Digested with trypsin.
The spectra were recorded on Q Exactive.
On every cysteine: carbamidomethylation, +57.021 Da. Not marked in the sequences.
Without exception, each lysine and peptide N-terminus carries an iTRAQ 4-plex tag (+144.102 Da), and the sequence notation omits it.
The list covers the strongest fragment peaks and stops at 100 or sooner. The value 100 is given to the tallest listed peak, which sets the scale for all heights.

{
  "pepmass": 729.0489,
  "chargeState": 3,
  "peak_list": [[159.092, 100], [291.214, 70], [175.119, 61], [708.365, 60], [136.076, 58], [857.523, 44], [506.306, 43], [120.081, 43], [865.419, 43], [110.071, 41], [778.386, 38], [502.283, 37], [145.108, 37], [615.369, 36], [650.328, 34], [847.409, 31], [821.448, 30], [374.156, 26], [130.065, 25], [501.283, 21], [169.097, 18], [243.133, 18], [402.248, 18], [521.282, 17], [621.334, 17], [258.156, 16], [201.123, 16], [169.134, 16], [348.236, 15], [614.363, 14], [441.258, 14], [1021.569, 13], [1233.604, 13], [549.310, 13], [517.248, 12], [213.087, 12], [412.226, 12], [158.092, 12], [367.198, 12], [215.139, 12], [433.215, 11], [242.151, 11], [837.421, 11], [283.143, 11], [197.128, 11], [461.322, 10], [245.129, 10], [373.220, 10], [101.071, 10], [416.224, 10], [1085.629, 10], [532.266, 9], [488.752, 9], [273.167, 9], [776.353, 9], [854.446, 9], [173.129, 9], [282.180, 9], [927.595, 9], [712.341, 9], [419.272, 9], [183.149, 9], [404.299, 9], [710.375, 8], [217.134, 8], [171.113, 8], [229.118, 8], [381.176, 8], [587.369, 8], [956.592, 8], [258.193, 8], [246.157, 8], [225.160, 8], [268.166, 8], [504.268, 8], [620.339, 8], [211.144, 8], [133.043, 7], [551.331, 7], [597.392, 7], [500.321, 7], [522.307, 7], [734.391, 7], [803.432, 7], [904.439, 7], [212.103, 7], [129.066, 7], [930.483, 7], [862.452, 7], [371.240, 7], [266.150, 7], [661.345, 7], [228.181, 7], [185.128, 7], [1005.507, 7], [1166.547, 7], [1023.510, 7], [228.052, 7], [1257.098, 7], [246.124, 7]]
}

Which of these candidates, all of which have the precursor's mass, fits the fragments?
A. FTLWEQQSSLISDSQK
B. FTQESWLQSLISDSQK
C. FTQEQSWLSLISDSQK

C = FTQEQSWLSLISDSQK. b and y ions matched to peaks: 7 for A, 9 for B and 11 for C.

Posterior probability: 0.99
Fragment assignments:
m/z 101.071: imm. Q
m/z 120.081: imm. F
m/z 145.108: tag ion
m/z 159.092: imm. W
m/z 291.214: y1
m/z 402.248: y2-NH3
m/z 419.272: y2
m/z 502.283: y8-H2O++
m/z 506.306: y3
m/z 521.282: b3
m/z 621.334: y4
m/z 650.328: b4
m/z 708.365: y5
m/z 778.386: b5
m/z 803.432: y6-H2O
m/z 821.448: y6
m/z 837.421: a6
m/z 847.409: b6-H2O
m/z 865.419: b6
m/z 1021.569: y8
m/z 1233.604: b9-H2O